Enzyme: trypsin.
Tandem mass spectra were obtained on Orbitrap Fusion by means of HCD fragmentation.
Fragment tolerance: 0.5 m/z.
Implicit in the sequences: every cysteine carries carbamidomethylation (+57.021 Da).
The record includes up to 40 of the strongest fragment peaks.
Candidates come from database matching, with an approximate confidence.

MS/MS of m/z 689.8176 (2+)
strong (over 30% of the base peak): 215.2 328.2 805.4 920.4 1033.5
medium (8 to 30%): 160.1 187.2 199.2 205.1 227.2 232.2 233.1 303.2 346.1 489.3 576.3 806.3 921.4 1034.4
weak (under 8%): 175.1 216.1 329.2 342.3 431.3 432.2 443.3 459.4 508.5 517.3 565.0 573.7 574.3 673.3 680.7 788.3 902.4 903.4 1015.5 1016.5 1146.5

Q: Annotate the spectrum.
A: y1 at 175.1 | a2 at 205.1 | b2-18 at 215.2 | y2 at 232.2 | b2 at 233.1 | y3 at 303.2 | b3-18 at 328.2 | b3 at 346.1 | a4 at 431.3 | y4 at 432.2 | b4 at 459.4 | y5 at 489.3 | y10^2 at 517.3 | y11-18^2 at 565.0 | y11^2 at 573.7 | b5 at 574.3 | y6 at 576.3 | y7-17 at 673.3 | y8-17 at 788.3 | y8 at 805.4 | y8 isotope at 806.3 | y9-18 at 902.4 | y9-17 at 903.4 | y9 at 920.4 | y9 isotope at 921.4 | y10-18 at 1015.5 | y10 at 1033.5 | y10 isotope at 1034.4 | y11 at 1146.5

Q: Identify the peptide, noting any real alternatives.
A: MTLLDDNSGEAGR (0.99)

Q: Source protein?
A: DNA-directed RNA polymerase subunit beta' (rpoC, A0A147I2Q2, Sphingomonas sanguinis), residues 1076 to 1088.